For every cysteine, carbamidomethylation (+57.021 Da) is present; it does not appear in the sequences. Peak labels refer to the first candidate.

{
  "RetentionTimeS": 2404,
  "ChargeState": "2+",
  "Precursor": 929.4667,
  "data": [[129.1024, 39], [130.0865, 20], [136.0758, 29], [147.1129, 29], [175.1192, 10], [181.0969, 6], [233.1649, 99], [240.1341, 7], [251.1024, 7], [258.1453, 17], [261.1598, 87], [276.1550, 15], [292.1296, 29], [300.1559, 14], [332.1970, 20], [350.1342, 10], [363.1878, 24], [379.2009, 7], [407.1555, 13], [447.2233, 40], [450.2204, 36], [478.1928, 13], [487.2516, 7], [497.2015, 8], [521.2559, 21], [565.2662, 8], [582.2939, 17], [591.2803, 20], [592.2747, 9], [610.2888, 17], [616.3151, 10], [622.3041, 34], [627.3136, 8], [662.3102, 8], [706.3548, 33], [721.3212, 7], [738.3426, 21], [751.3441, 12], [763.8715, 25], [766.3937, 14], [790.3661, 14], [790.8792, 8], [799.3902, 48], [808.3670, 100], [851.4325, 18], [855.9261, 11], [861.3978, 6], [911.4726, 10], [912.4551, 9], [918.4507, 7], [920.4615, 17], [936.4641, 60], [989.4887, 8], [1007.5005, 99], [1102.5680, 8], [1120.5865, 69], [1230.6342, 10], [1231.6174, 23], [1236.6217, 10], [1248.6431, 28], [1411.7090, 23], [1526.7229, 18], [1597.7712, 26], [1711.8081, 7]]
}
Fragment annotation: 129.10 y(1)-H2O+, 130.09 y(1)-NH3+, 136.08 Y immonium, 147.11 y(1)+, 233.16 a(2)+, 258.15 y(2)-H2O+, 261.16 b(2)+, 276.16 y(2)+, 292.13 int. YQ, 300.16 int. LAD, 332.20 b(3)+, 350.13 int. ADY, 363.19 y(3)+, 407.16 int. DYQ, 447.22 b(4)+, 450.22 y(4)+, 478.19 int. ADYQ, 521.26 y(5)+, 582.29 a(5)+, 592.27 b(5)-H2O+, 610.29 b(5)+, 616.32 y(12)-NH3++, 622.30 y(6)+, 706.35 y(13)++, 721.32 b(6)-NH3+, 738.34 b(6)+, 751.34 y(7)+, 763.87 y(14)++, 790.37 y(8)-H2O+, 790.88 y(15)-NH3++, 799.39 y(15)++, 808.37 y(8)+, 851.43 b(7)+, 855.93 y(16)++, 918.45 y(9)-H2O+, 920.46 prec-H2O++, 936.46 y(9)+, 989.49 y(10)-H2O+, 1007.50 y(10)+, 1102.57 y(11)-H2O+, 1120.59 y(11)+, 1230.63 y(12)-H2O+, 1231.62 y(12)-NH3+, 1236.62 b(11)+, 1248.64 y(12)+, 1411.71 y(13)+, 1526.72 y(14)+, 1597.77 y(15)+, 1711.81 b(16)+
Matches: {"FLADYQLAKGETASSEK": 0.99}
Theoretical neutral mass: 1856.9156 Da; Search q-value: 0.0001; Precursor neutral mass: 1856.919 Da

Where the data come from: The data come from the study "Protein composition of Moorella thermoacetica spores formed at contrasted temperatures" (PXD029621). Organism of origin: Moorella thermoacetica ATCC 39073. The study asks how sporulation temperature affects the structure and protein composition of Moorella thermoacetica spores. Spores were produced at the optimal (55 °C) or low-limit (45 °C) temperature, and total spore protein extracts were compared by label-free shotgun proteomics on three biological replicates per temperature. Conditions of this sample: strain: ATCC 39073; material: spores; treatment: sporulation at 55 °C; medium: meat liver agar; extract: total spore protein extract. The sample was digested using trypsin. Instrument: Exactive Plus; fragmentation: HCD.